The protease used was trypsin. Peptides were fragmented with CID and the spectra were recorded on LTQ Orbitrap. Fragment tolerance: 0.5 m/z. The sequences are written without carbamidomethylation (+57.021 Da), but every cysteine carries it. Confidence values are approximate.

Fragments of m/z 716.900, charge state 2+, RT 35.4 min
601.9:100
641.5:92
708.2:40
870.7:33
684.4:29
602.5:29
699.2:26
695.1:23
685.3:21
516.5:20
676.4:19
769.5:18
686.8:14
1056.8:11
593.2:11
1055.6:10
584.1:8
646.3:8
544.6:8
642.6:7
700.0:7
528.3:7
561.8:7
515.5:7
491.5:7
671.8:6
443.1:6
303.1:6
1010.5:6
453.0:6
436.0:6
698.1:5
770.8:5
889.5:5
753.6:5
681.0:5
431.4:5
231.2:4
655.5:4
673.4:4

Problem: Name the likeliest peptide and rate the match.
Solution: TEFGQTKPLKGAR
Assignment confidence: firm
Runners-up: none

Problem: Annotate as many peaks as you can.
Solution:
- 303.1: y3
- 431.4: y4
- 544.6: y5
- 641.5: y6
- 769.5: y7
- 870.7: y8
- 436.0: y8^2+
- 1055.6: y10
- 528.3: y10^2+
- 601.9: y11^2+
- 231.2: b2
- 889.5: b8
- 593.2: y11-18^2+
- 646.3: b6-18
- 708.2: precursor-18^2+
- 642.6: y6 iso1

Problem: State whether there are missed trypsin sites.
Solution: Missed cleavage count: 1; located after K10.